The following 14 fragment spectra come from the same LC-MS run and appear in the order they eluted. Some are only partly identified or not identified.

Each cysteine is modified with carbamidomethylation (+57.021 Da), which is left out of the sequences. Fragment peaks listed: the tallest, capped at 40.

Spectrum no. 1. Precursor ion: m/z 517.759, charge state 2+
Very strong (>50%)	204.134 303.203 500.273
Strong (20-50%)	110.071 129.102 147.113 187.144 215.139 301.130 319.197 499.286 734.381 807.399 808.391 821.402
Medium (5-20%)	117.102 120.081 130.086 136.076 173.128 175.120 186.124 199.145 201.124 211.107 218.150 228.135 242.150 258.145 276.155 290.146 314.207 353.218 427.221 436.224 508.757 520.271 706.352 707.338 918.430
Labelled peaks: 204.13 y2, 129.10 y1-H2O, 147.11 y1, 734.38 y7, 301.13 b2, 110.07 H immonium, 436.22 y8 2+, 130.09 y1-NH3, 186.12 y2-H2O, 136.08 Y immonium, 427.22 y8-H2O 2+
Candidate peptides:
* YHTVSGWGK - almost certain, 98%
Explained intensity: 29%
Measured neutral mass: 1033.503 Da

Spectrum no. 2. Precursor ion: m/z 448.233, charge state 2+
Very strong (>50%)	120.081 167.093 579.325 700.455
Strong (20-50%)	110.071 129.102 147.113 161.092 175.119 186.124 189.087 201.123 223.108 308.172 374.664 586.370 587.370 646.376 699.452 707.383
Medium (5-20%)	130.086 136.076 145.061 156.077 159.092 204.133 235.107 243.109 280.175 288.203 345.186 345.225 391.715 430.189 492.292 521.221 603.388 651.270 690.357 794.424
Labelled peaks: 579.33 y5, 120.08 F immonium, 707.38 y6, 175.12 y1, 161.09 a2, 189.09 b2, 492.29 y4, 690.36 y6-NH3, 345.23 y3, 288.20 y2, 345.19 y6-H2O 2+
Candidate peptides:
* TSQSFGLR - almost certain, 99%
Explained intensity: 32%
Measured neutral mass: 894.451 Da

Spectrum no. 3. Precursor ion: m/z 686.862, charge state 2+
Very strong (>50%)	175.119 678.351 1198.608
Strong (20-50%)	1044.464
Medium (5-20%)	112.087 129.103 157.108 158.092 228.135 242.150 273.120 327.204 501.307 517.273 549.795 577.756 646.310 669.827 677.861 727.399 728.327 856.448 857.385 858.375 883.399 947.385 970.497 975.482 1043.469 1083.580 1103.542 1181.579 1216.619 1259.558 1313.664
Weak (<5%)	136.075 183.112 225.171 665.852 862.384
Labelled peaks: 678.35 precursor-NH3 2+, 175.12 y1, 1198.61 b10, 856.45 b7, 1216.62 y10, 677.86 precursor-H2O 2+, 228.14 internal NL, 517.27 y4, 970.50 b8, 242.15 internal LQ, 158.09 y1-NH3, 727.40 b6, 646.31 y5, 273.12 y2-NH3, 112.09 R-NH3 immonium, 1103.54 y9, 1083.58 b9, 1181.58 b10-NH3, 157.11 y1-H2O, 975.48 y8, 862.38 y7
Candidate peptides:
* RLQLSEENLDR - almost certain, 99%
Explained intensity: 72%
Measured neutral mass: 1371.709 Da

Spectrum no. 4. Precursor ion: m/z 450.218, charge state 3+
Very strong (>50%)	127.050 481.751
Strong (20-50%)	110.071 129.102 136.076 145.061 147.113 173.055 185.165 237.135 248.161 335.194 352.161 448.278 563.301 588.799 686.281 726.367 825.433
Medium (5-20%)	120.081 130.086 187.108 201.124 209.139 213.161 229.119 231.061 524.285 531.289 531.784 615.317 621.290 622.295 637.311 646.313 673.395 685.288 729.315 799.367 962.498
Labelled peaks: 481.75 y8 2+, 110.07 H immonium, 588.80 y10 2+, 825.43 y7, 726.37 y6, 145.06 a2, 173.06 b2, 335.19 y3, 448.28 y4, 352.16 internal DVH, 129.10 y1-H2O, 147.11 y1, 136.08 Y immonium, 248.16 y2, 237.14 internal VH, 563.30 y5, 531.29 y9 2+, 646.31 y11 2+, 130.09 y1-NH3, 637.31 y11-H2O 2+, 201.12 internal LS, 209.14 internal VH-CO, 962.50 y8, 231.06 internal DD, 229.12 internal DL
Candidate peptides:
* GDDVHVYDLSTK - almost certain, 99%
Explained intensity: 68%
Measured neutral mass: 1347.632 Da

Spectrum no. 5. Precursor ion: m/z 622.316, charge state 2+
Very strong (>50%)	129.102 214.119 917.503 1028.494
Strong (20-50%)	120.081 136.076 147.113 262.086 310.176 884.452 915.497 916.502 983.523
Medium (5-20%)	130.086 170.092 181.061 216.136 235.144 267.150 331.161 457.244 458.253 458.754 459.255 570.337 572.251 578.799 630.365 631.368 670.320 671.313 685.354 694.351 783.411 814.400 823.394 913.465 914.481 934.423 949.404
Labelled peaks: 129.10 y1-H2O, 1028.49 y8, 147.11 y1, 136.08 Y immonium, 120.08 F immonium, 310.18 y2, 216.14 b2, 913.47 y7, 814.40 y6, 331.16 b3, 130.09 y1-NH3, 457.24 y3, 578.80 y9 2+, 685.35 y5
Candidate peptides:
* SKDVEDLFYK - almost certain, 99%
Explained intensity: 43%
Measured neutral mass: 1242.617 Da
Further peaks fit a co-eluting peptide: NM(ox)VTLTCYVK [z=2] - 262.09 b2, 670.32 y5, 783.41 y6, 884.45 y7, 983.52 y8

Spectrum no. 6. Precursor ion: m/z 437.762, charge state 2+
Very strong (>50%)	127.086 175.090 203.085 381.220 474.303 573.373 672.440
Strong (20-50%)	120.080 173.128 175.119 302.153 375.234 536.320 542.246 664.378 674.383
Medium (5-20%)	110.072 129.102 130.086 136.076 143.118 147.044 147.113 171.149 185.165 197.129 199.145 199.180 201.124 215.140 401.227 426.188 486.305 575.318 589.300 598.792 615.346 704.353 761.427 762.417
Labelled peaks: 573.37 y5, 672.44 y6, 175.09 a2, 203.09 b2, 474.30 y4, 173.13 internal LS-CO, 175.12 y1, 375.23 y3, 302.15 b3, 171.15 internal VV-CO, 201.12 internal LS, 199.15 internal VV
Candidate peptides:
* MAVVVLSR - almost certain, 99%
Explained intensity: 52%
Measured neutral mass: 873.509 Da

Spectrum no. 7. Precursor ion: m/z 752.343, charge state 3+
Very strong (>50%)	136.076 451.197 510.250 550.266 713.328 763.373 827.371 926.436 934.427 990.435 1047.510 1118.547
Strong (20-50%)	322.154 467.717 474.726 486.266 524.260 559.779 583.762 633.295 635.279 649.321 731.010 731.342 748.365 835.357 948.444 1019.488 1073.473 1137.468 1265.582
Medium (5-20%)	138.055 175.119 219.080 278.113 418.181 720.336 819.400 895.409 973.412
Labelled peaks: 990.44 y7, 827.37 y6, 934.43 b9, 1118.55 b11, 713.33 y5, 136.08 Y immonium, 550.27 y4, 926.44 y7-CH4SO, 1047.51 b10, 763.37 y6-CH4SO, 451.20 y3, 467.72 b9 2+, 559.78 b11 2+, 731.34 precursor-CH4SO 3+ iso1, 1073.47 y8-CH4SO, 1137.47 y8, 748.37 b7, 322.15 y2, 633.30 b12 2+, 524.26 b10 2+, 1265.58 b12, 635.28 b6, 486.27 y4-CH4SO, 731.01 precursor-CH4SO 3+, 175.12 y1, 819.40 b8, 219.08 internal AM(ox), 278.11 internal YN, 973.41 y7-NH3
Candidate peptides:
* VPDDHAIADLAM(ox)YNYVEM(ox)R - almost certain, 99%
Explained intensity: 80%
Measured neutral mass: 2254.007 Da

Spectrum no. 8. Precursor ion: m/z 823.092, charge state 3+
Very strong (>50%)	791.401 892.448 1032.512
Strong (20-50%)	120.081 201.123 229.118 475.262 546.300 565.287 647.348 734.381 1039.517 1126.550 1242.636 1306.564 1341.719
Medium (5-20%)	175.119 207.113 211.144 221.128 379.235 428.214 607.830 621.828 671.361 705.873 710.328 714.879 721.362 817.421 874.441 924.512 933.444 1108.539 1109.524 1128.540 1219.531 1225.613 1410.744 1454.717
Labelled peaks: 791.40 y8, 892.45 y9, 1032.51 b11, 1126.55 y11, 120.08 F immonium, 734.38 y7, 647.35 y6, 1039.52 y10, 1341.72 b14, 565.29 b12 2+, 546.30 y5, 475.26 y4, 621.83 b13 2+, 721.36 b8, 705.87 b15-H2O 2+, 1410.74 b15-H2O, 175.12 y1, 671.36 b14 2+, 211.14 internal PL, 1108.54 y11-H2O, 428.21 b5, 1109.52 y11-NH3, 933.44 b10, 714.88 b15 2+, 1225.61 y12, 817.42 precursor-NH3 3+, 874.44 y9-H2O
Candidate peptides:
* AGDALVGHPDVPLVSFTGSTATAQR - almost certain, 99%
Explained intensity: 74%
Measured neutral mass: 2466.254 Da

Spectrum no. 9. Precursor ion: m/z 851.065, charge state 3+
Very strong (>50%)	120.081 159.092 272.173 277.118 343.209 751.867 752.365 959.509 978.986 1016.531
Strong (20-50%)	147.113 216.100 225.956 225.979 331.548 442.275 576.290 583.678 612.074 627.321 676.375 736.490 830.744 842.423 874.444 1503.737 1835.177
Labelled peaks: 752.37 y13 2+ iso1, 751.87 y13 2+, 159.09 W immonium, 1016.53 y9, 272.17 y2, 277.12 b2, 343.21 y3, 959.51 y8, 120.08 F immonium, 676.38 y6, 442.28 y4, 576.29 b4, 216.10 internal SQ
Candidate peptides:
* EFIWSQEEPQNM(ox)GPWSFVAPR - highly likely, 90%
Explained intensity: 64%
Measured neutral mass: 2550.173 Da

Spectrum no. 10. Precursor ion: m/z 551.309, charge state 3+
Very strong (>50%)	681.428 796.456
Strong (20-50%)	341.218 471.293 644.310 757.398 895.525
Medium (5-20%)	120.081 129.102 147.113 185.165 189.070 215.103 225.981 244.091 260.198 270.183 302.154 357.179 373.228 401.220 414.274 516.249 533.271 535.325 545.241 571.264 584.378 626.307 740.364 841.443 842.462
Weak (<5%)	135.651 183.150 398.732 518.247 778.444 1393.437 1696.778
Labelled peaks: 681.43 y7, 796.46 y8, 471.29 y5, 341.22 y7 2+, 644.31 b6, 757.40 b7, 895.53 y9, 414.27 y4, 584.38 y6, 302.15 b3, 401.22 b4, 215.10 internal VD, 260.20 y2, 147.11 y1, 740.36 b7-NH3, 516.25 b5, 189.07 b2, 373.23 a4, 244.09 internal DQ, 535.33 internal PLGPGL, 129.10 y1-H2O, 357.18 internal DQL, 270.18 internal GLV, 778.44 y8-H2O, 398.73 y8 2+
Candidate peptides:
* MGLVDQLVDPLGPGLK - almost certain, 99%
Explained intensity: 84%
Measured neutral mass: 1650.905 Da

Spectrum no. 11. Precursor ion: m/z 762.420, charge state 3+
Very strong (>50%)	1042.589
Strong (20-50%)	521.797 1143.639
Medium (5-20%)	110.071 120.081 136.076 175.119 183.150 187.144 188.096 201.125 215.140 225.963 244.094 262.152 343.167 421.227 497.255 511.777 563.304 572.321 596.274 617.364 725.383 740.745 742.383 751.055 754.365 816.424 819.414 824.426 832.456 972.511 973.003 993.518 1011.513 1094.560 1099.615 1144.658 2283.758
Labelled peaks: 1042.59 y9, 521.80 y9 2+, 1143.64 y10, 832.46 y7, 742.38 b7, 1011.51 b10-H2O, 824.43 b8-NH3, 244.09 b2, 572.32 y10 2+, 175.12 y1, 262.15 y2, 215.14 internal TL, 617.36 y5, 187.14 internal TL-CO, 201.13 internal SL
Candidate peptides:
* QDLASLNVSTLTPLSQEIISR - highly likely, 90%
Explained intensity: 56%
Measured neutral mass: 2284.238 Da

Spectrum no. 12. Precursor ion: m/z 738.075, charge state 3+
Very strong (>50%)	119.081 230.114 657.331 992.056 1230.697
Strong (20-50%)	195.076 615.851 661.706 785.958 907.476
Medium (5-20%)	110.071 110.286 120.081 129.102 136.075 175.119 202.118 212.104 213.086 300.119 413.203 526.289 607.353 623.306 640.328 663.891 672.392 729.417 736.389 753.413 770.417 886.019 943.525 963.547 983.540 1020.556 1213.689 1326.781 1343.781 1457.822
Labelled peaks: 992.06 y19 2+, 230.11 b2, 657.33 y7, 1230.70 y12, 661.71 y19 3+, 907.48 y9, 615.85 y12 2+, 785.96 y15 2+, 886.02 y17 2+, 770.42 y8, 175.12 y1, 110.07 H immonium, 729.42 y14 2+, 300.12 internal PDS, 213.09 b2-NH3, 983.54 y19-NH3 2+, 640.33 internal PDSLLN, 212.10 b2-H2O, 202.12 a2, 413.20 internal PDSL, 943.53 y18 2+, 1457.82 y14, 672.39 y13 2+, 526.29 internal PDSLL, 1020.56 y10, 1343.78 y13
Candidate peptides:
* TQPDSLLNLPLLHLPGGVGDR - almost certain, 99%
Explained intensity: 74%
Measured neutral mass: 2211.203 Da

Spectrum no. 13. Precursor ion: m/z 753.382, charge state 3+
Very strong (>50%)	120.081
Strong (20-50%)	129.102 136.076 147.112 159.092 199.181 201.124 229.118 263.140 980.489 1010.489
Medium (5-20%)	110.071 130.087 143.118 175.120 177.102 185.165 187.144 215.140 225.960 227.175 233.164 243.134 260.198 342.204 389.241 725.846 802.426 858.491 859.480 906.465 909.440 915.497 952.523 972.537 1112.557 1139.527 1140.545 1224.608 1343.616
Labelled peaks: 120.08 F immonium, 229.12 b2, 136.08 Y immonium, 1010.49 y8, 147.11 y1, 129.10 y1-H2O, 199.18 internal LL-CO, 201.12 a2, 1343.62 y11, 1139.53 y9, 130.09 y1-NH3, 260.20 y2, 909.44 y7, 342.20 b3, 215.14 internal EL-CO, 802.43 b7, 227.18 internal LL, 243.13 internal EL, 972.54 b9, 389.24 y3
Candidate peptides:
* VELLEAFLGFETNNEYEIK - almost certain, 99%
Explained intensity: 65%
Measured neutral mass: 2257.124 Da

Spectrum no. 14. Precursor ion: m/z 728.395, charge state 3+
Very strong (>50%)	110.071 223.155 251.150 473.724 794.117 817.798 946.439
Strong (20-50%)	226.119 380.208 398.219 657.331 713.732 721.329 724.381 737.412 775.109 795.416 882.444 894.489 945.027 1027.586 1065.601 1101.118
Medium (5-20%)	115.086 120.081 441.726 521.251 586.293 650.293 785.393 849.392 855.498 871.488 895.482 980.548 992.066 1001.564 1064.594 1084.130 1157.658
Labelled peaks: 398.22 y6 2+, 724.38 y5, 795.42 y6, 894.49 y7, 120.08 F immonium, 1064.59 y9
Candidate peptides:
* YSIGLNETQLGIVAPFWFK - about even, 60%
Measured neutral mass: 2182.163 Da
Further peaks fit a co-eluting peptide: HIFPPNLERPTLAVVGFIHALGAIMPQAEM(ox)QAR [z=5] - 251.15 b2, 521.25 y4, 650.29 y5, 721.33 y6, 849.39 y7, 946.44 y8

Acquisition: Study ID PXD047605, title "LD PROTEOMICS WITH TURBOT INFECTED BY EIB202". Biological source: Scophthalmus maximus. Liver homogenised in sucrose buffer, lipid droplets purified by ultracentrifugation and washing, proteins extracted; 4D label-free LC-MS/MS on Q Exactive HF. The sample: material: liver lipid droplets; time: 48 hours post-injection; treatment: PBS injection (control). Digestion protease: trypsin. Fragmentation by HCD; spectra measured on Q Exactive HF.